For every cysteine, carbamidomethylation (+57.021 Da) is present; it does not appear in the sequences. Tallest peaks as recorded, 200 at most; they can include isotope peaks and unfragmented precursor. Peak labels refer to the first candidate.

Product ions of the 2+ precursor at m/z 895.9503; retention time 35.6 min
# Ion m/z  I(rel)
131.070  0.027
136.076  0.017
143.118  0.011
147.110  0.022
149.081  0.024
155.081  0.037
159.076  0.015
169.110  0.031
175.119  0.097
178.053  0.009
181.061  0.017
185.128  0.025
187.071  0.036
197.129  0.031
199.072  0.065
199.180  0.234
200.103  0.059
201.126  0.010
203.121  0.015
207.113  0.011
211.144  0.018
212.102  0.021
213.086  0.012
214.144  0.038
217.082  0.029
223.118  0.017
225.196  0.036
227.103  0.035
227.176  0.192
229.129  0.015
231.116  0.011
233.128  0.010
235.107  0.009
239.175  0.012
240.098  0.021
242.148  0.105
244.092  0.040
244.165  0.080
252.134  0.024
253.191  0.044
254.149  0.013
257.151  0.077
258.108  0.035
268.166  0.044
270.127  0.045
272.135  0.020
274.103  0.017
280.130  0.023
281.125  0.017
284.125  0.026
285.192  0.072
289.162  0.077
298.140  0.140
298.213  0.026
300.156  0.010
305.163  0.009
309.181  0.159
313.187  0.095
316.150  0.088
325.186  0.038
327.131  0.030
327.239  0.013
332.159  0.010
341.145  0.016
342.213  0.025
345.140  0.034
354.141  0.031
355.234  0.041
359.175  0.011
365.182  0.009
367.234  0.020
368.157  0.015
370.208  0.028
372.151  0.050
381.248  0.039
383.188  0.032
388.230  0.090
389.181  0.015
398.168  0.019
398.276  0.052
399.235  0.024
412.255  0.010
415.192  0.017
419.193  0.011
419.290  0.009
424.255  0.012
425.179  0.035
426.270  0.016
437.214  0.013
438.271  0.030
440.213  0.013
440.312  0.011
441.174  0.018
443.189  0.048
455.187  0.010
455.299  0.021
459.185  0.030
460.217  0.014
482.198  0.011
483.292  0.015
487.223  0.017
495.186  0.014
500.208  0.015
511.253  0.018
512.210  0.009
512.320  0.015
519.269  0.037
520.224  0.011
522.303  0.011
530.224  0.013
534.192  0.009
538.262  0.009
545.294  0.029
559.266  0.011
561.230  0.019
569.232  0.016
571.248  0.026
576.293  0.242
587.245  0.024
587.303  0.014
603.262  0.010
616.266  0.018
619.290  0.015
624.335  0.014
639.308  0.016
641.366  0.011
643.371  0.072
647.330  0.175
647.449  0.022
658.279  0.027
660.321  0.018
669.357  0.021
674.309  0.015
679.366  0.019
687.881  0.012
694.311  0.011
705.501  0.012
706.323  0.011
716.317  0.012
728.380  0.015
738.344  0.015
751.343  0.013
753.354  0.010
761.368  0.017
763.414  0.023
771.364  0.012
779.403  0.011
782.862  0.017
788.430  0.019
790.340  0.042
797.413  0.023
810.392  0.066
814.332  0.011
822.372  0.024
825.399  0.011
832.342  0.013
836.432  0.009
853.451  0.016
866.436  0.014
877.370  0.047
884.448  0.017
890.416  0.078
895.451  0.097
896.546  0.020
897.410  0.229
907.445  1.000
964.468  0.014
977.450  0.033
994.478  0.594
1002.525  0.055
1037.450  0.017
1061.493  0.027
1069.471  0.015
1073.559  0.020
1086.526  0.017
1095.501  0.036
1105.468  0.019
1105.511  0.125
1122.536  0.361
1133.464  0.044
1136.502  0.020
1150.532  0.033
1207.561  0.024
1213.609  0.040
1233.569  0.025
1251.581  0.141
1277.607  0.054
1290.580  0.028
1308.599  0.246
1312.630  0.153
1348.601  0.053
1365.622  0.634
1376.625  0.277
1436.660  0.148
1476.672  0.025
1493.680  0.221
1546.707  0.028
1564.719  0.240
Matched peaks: 136.08 (Imm-Y) | 159.08 (int(GE-CO)) | 175.12 (y1) | 185.13 (int(LA)) | 187.07 (int(GE)) | 199.18 (a2) | 200.10 (int(AGA)) | 203.12 (int(MV-CO)) | 207.11 (int(YA-CO)) | 227.18 (b2) | 231.12 (int(MV)) | 235.11 (int(YA)) | 240.10 (int(EQ-H2O)) | 242.15 (int(LAG)) | 244.09 (int(GGE)) | 258.11 (int(EQ)) | 272.14 (y2-NH3) | 289.16 (y2) | 298.21 (b3) | 313.19 (int(LAGA)) | 327.13 (int(EQS-H2O)) | 327.24 (a4) | 332.16 (int(PYA)) | 345.14 (int(EQS)) | 355.23 (b4) | 359.18 (int(AGMV)) | 372.15 (int(GGEQ)) | 388.23 (y3) | 389.18 (int(PYAG)) | 398.28 (a5) | 419.19 (int(SPYA)) | 426.27 (b5) | 455.30 (a6) | 483.29 (b6) | 519.27 (y4) | 520.22 (int(PYAGM)) | 522.30 (b7-H2O) | 559.27 (y5-NH3) | 576.29 (y5) | 619.29 (int(PYAGMV)) | 641.37 (a8) | 647.33 (y6) | 669.36 (b8) | 674.31 (y13-H2O(2+)) | 738.34 (y15-H2O(2+)) | 779.40 (b9-H2O) | 782.86 (y16(2+)) | 797.41 (b9) | 810.39 (y7) | 866.44 (b10-H2O) | 884.45 (b10) | 890.42 (y8-NH3) | 907.45 (y8) | 964.47 (b11-NH3) | 977.45 (y9-NH3) | 994.48 (y9) | 1105.51 (y10-NH3) | 1122.54 (y10) | 1233.57 (y11-H2O) | 1251.58 (y11) | 1290.58 (y12-H2O) | 1308.60 (y12) | 1348.60 (y13-NH3) | 1365.62 (y13) | 1436.66 (y14) | 1493.68 (y15) | 1546.71 (y16-H2O) | 1564.72 (y16)
First choice: LLAGAGGEQSPYAGMVNR 99%
Modified residues: none; Chemical formula: C76H123N23O25S; Calculated mass: 1789.8781 Da; Share of listed intensity explained: 61%; Bonds covered: 16 of 17; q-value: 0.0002

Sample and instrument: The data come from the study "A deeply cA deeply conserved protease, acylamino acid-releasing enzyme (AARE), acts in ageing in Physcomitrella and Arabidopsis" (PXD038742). Sample details: organism: Physcomitrella patens. The proteins were cleaved with trypsin. The instrument used was Q Exactive.